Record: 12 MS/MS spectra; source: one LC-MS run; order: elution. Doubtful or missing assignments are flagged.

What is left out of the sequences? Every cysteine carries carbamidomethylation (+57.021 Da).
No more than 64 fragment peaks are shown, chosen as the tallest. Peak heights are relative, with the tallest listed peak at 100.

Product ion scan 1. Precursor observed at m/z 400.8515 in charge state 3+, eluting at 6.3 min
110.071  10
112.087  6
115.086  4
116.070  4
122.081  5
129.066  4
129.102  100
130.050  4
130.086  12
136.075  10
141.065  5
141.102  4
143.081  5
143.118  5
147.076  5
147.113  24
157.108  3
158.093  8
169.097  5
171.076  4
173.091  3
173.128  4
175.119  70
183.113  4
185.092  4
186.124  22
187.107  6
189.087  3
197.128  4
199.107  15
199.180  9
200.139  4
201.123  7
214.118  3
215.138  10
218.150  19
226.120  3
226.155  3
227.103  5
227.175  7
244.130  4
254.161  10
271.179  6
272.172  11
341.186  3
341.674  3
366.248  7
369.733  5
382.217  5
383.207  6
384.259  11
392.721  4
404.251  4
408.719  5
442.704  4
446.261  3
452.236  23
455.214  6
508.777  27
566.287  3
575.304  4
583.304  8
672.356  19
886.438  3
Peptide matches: {"NTTSDYDKEK": "70%", "anything else": "30%"}
Measured neutral mass: 1199.533 Da
Identified fragments:
129.102  y1-H2O
130.086  y1-NH3
136.075  imm Y
147.113  y1
341.674  y5++
404.251  y3
442.704  y7++

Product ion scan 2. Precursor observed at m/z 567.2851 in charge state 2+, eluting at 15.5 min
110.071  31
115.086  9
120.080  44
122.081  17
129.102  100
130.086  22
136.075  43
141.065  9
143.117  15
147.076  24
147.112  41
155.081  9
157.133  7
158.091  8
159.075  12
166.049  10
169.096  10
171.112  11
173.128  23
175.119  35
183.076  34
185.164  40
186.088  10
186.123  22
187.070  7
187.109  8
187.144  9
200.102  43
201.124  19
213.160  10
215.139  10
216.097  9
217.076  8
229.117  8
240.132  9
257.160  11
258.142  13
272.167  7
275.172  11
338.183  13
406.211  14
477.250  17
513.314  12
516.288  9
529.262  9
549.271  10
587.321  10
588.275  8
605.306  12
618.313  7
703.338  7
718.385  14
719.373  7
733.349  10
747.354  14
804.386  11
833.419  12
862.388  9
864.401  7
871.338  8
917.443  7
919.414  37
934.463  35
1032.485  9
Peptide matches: {"AQTDIQAMQK": "99%"}
Backbone bonds with an ion: 8 of 9 | Measured neutral mass: 1132.556 Da
Identified fragments:
129.102  y1-H2O
130.086  y1-NH3
147.112  y1
183.076  b2-NH3
200.102  b2
257.160  y2-H2O
258.142  y2-NH3
275.172  y2
406.211  y3
477.250  y4
529.262  b5
588.275  y5-NH3
605.306  y5
718.385  y6
833.419  y7
917.443  y8-NH3
934.463  y8

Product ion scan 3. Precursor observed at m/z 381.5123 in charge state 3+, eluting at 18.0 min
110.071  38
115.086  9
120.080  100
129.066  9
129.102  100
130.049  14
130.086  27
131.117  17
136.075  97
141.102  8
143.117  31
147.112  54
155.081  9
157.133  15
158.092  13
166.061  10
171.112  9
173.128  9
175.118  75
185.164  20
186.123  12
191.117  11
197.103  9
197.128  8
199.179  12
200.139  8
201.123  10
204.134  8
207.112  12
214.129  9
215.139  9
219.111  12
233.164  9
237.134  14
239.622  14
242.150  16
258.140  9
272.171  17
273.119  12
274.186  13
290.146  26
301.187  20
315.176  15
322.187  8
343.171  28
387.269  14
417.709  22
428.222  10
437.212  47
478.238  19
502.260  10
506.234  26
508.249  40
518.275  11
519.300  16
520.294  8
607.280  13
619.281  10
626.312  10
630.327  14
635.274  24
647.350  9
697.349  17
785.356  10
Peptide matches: {"GREYEAFDR": "99%"}
Backbone bonds with an ion: 7 of 8 | Measured neutral mass: 1141.515 Da
Identified fragments:
120.080  imm F
136.075  imm Y
158.092  y1-NH3
175.118  y1
197.103  b2-NH3
214.129  b2
219.111  y3++
273.119  y2-NH3
290.146  y2
315.176  a3
343.171  b3
437.212  y3
478.238  a4
506.234  b4
508.249  y4
607.280  a5
619.281  y5-H2O
635.274  b5

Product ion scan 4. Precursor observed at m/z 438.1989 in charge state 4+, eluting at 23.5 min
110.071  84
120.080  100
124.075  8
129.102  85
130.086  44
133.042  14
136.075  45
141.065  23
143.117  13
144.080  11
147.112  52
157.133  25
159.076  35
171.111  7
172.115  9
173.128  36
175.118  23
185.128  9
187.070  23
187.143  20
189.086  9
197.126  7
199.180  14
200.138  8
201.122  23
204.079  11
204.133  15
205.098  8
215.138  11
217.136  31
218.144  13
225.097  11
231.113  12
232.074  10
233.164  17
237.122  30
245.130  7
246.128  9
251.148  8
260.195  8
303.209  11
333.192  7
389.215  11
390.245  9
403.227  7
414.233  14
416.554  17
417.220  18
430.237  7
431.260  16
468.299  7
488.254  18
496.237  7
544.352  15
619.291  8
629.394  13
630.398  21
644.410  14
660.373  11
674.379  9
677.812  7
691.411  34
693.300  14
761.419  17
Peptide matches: {"MTYSHEVEHMCVVK": "60%", "anything else": "40%"}
Measured neutral mass: 1748.766 Da
Identified fragments:
110.071  imm H
129.102  y1-H2O
130.086  y1-NH3
133.042  imm C(cam)
136.075  imm Y
147.112  y1
173.128  y3++
205.098  a2
488.254  y4-NH3
619.291  y5-NH3
677.812  y11++

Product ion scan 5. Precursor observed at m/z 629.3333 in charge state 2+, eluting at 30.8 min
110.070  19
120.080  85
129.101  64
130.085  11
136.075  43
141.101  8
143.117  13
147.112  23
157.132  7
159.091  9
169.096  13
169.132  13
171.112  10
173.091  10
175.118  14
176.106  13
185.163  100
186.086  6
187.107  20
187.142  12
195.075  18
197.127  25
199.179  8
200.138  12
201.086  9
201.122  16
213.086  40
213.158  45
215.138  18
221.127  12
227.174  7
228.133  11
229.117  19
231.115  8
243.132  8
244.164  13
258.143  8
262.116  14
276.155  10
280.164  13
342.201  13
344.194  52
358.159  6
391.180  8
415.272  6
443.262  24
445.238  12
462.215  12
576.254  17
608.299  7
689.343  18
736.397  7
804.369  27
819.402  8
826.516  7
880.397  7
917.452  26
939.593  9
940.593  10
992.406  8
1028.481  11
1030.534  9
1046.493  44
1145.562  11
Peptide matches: {"FNFIKYPNSK": "98%"}
Backbone bonds with an ion: 5 of 9 | Measured neutral mass: 1256.652 Da
Identified fragments:
120.080  imm F
129.101  y1-H2O
130.085  y1-NH3
136.075  imm Y
147.112  y1
262.116  b2
445.238  y4
608.299  y5
736.397  y6

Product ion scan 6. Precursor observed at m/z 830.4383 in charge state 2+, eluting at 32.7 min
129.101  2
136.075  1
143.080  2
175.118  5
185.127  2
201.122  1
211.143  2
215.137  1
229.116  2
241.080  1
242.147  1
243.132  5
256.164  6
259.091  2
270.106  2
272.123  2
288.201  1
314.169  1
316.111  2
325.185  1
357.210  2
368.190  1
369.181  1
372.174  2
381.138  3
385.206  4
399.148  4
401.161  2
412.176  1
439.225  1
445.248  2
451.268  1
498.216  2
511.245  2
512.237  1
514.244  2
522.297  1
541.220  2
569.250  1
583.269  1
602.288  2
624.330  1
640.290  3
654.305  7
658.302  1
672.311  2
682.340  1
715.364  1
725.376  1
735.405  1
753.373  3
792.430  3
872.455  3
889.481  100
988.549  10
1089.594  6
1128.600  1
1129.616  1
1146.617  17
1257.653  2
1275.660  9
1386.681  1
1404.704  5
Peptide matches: {"AAIEEGTVPGGGVAYIR": "99%"}
Backbone bonds with an ion: 13 of 16 | Measured neutral mass: 1658.862 Da
Identified fragments:
136.075  imm Y
143.080  b2
175.118  y1
185.127  internal-AI
201.122  internal-TV
215.137  internal-IE-CO
241.080  internal-EE-H2O
243.132  internal-IE
256.164  b3
259.091  internal-EE
288.201  y2
314.169  internal-AIE
316.111  internal-EEG
357.210  a4
368.190  internal-PGGGV
372.174  internal-IEE
385.206  b4
439.225  internal-PGGGVA
445.248  y9++
451.268  y3
514.244  b5
522.297  y4
654.305  b7-H2O
672.311  b7
735.405  y7
753.373  b8-H2O
792.430  y8
872.455  y9-NH3
889.481  y9
988.549  y10
1089.594  y11
1128.600  y12-H2O
1146.617  y12
1257.653  y13-H2O
1275.660  y13
1386.681  y14-H2O
1404.704  y14

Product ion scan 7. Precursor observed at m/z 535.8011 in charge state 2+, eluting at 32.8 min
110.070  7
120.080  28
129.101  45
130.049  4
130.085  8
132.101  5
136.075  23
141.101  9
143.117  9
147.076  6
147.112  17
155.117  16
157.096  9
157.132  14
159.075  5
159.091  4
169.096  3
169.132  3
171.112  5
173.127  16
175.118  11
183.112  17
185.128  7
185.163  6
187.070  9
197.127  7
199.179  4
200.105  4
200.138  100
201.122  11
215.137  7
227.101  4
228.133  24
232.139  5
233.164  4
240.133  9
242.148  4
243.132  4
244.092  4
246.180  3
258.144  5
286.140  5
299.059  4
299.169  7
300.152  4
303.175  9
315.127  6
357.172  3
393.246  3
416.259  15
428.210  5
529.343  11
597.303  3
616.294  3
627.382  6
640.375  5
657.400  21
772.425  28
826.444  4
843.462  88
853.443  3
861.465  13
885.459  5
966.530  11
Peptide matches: {"NIADQIIAGR": "99%"}
Backbone bonds with an ion: 8 of 9 | Measured neutral mass: 1069.588 Da
Identified fragments:
157.132  internal-IA-CO
159.075  internal-AD-CO
175.118  y1
185.128  internal-IA
187.070  internal-AD
200.138  a2
228.133  b2
232.139  y2
242.148  internal-QI
244.092  internal-DQ
299.169  b3
300.152  internal-IAD
303.175  y3
315.127  internal-ADQ
357.172  internal-DQI
416.259  y4
428.210  internal-IADQ
529.343  y5
640.375  y6-NH3
657.400  y6
772.425  y7
843.462  y8

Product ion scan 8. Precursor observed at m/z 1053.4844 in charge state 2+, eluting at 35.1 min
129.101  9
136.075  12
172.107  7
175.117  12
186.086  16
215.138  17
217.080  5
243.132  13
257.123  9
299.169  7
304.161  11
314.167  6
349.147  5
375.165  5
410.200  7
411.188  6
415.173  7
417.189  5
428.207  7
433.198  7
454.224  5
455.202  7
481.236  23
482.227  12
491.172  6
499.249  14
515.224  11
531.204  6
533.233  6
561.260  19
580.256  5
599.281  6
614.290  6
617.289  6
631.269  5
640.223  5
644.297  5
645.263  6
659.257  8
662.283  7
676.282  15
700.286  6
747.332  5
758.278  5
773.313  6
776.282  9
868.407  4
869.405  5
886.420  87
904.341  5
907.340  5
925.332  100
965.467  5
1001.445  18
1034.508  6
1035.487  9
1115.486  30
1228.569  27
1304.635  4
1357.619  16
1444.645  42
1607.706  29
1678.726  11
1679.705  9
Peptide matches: {"ELANAYSELNDPLDQEER": "50%", "ELANAYSELNDPIDQEER": "50%"}
The sequence fits with Ile and with Leu.
Measured neutral mass: 2104.954 Da
Identified fragments for the first candidate:
136.075  imm Y
175.117  y1
186.086  internal-AN
215.138  a2
217.080  internal-SE
243.132  b2
257.123  internal-ANA
299.169  internal-LAN
304.161  y2
314.167  b3
349.147  internal-NAY
410.200  b4-H2O
411.188  b4-NH3
428.207  b4
433.198  y3
454.224  internal-PLDQ
481.236  b5-H2O
482.227  b5-NH3
499.249  b5
561.260  y4
644.297  b6-H2O
659.257  y5-NH3
676.282  y5
868.407  y7-H2O
869.405  y7-NH3
886.420  y7
1001.445  y8
1115.486  y9
1228.569  y10
1357.619  y11
1444.645  y12
1607.706  y13
1678.726  y14

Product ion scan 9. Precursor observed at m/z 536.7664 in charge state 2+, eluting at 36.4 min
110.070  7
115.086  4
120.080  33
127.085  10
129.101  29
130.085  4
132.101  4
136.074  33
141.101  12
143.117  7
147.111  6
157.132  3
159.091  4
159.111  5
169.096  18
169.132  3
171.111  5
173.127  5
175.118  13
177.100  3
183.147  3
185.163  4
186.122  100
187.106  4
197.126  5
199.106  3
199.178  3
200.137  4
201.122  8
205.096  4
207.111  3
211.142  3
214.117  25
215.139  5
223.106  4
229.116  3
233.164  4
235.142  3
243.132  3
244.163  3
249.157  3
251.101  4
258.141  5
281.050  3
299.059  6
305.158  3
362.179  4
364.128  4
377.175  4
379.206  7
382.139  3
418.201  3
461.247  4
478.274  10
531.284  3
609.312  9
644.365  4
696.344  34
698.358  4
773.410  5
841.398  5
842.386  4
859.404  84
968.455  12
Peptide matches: {"NVYSMVGFR": "99%"}
Backbone bonds with an ion: 6 of 8 | Measured neutral mass: 1071.518 Da
Identified fragments:
120.080  imm F
136.074  imm Y
175.118  y1
177.100  internal-GF-CO
186.122  a2
205.096  internal-GF
214.117  b2
223.106  internal-YS-CO
251.101  internal-YS
305.158  y5++
362.179  y3-NH3
364.128  internal-YSM-H2O
377.175  b3
379.206  y3
382.139  internal-YSM
461.247  y4-NH3
478.274  y4
609.312  y5
696.344  y6
841.398  y7-H2O
842.386  y7-NH3
859.404  y7

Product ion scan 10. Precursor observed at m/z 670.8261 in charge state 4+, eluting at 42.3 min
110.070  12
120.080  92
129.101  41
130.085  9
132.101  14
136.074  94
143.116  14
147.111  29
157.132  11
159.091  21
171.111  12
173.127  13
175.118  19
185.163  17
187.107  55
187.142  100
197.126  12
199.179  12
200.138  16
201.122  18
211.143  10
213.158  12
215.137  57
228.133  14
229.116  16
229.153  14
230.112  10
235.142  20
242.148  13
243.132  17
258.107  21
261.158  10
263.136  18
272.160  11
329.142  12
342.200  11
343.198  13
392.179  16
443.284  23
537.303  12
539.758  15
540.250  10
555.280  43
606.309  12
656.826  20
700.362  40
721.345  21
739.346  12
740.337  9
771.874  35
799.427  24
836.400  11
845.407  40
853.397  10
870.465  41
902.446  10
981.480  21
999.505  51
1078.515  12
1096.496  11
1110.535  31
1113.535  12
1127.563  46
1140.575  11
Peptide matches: {"EGYEQISAIFTETADQEKEHAKR": "90%"}
Backbone bonds with an ion: 8 of 22 | Measured neutral mass: 2679.275 Da
Identified fragments:
110.070  imm H
120.080  imm F
136.074  imm Y
171.111  y4+++
175.118  y1
272.160  internal-ISA
606.309  y10++
656.826  y11++
721.345  y12++
771.874  y13++
836.400  y14-H2O++
845.407  y14++
1140.575  y9

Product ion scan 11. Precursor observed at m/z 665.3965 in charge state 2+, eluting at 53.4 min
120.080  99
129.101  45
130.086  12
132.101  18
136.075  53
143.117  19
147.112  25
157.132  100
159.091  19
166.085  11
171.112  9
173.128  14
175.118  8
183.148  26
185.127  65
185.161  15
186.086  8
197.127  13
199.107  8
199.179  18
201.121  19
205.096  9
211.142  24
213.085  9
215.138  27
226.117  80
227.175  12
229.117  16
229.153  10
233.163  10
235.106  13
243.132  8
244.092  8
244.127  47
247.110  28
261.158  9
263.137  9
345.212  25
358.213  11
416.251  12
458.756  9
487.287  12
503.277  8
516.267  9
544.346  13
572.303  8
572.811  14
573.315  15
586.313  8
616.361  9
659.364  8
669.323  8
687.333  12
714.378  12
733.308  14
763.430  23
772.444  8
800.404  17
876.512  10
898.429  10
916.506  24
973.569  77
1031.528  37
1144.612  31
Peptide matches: {"GSVIPLFIDQIK": "99%"}
Backbone bonds with an ion: 7 of 11 | Measured neutral mass: 1328.778 Da
Identified fragments:
120.080  imm F
129.101  y1-H2O
130.086  y1-NH3
147.112  y1
226.117  b3-H2O
244.127  b3
358.213  internal-PLF
487.287  y8++
503.277  y4
616.361  y5
714.378  internal-PLFIDQ
763.430  y6
876.512  y7
973.569  y8

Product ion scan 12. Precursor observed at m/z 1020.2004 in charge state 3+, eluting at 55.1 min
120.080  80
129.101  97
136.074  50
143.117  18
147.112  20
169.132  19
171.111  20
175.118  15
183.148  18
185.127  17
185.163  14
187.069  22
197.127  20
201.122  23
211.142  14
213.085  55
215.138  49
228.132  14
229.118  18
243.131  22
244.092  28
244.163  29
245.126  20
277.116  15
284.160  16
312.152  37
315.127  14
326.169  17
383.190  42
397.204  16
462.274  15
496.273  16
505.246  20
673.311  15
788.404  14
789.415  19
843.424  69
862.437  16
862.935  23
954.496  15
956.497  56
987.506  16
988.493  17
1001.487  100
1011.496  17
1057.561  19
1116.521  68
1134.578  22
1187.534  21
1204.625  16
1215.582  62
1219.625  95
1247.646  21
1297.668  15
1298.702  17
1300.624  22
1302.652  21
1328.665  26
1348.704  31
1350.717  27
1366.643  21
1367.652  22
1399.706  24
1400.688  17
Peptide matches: {"GIKYPIADFEITPDVAIVDPDLAETMPK": "90%"}
Backbone bonds with an ion: 12 of 27 | Measured neutral mass: 3057.579 Da
Identified fragments:
120.080  imm F
129.101  y1-H2O
136.074  imm Y
143.117  a2
147.112  y1
171.111  b2
244.163  y2
312.152  internal-PDV
326.169  internal-PDL
383.190  internal-PDVA
397.204  internal-PIAD
496.273  internal-PDVAI
673.311  internal-PIADFE
789.415  y7
1001.487  y9
1116.521  y10
1134.578  b10
1215.582  y11
1247.646  b11
1328.665  y12
1348.704  b12
1399.706  y13

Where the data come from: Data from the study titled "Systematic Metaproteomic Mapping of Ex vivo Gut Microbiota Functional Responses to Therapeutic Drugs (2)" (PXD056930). Conditions of this sample: organism: human gut metagenome; material: feces (ex vivo cultured gut microbiota). The proteins had been digested by trypsin. Fragmentation: HCD; instrument: Orbitrap Exploris 480.